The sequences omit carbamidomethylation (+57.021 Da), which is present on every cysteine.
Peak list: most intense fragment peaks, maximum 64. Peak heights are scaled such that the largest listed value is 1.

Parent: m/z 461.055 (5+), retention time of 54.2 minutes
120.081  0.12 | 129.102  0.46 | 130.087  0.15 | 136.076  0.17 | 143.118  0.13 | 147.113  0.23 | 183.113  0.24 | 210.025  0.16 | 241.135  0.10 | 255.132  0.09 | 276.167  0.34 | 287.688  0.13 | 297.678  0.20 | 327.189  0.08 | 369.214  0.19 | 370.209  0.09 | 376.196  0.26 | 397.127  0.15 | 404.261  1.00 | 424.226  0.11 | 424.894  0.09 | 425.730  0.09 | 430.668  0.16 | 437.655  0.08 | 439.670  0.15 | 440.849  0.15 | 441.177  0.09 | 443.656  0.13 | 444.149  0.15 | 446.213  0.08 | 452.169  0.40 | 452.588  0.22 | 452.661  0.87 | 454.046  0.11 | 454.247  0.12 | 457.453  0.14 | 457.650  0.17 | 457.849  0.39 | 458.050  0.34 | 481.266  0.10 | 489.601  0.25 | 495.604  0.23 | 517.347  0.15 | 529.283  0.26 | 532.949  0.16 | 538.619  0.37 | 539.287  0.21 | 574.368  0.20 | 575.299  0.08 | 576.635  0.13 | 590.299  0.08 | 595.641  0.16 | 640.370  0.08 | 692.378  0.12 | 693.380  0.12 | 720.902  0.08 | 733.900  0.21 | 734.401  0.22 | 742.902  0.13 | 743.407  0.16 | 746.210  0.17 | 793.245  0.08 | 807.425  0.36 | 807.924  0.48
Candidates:
  HRSQIEVTRYITENGITRK: high, 99%
Theoretical neutral mass: 2300.2349 Da
Explained intensity: 52%
Cleavages seen: 11 of 18
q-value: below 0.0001
Taxon: Trichoplusia ni
What each peak is: 147.113: y1, 404.261: y3, 517.347: y4, 574.368: y5, 287.688: y5^2, 255.132: b4^2, 376.196: b6^2, 425.730: b7^2, 424.226: b10^3, 692.378: b11^2, 742.902: b12^2, 495.604: b12^3, 807.425: b13^2, 538.619: b13^3, 576.635: b14^3, 595.641: b15^3, 129.102: y1-18, 130.087: y1-17, 733.900: b12-18^2, 457.453: precursor-18^5, 457.650: precursor-17^5, 136.076: immonium Y, 457.849: precursor-17^5 M+1, 458.050: precursor-17^5 M+2, 734.401: b12-18^2 M+1, 743.407: b12^2 M+1, 807.924: b13^2 M+1

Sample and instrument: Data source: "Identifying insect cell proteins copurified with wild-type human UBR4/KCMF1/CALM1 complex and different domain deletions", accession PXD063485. The sample was taken from Trichoplusia ni. The enzyme used for digestion was trypsin. Instrument and fragmentation method: Orbitrap Exploris 480, HCD.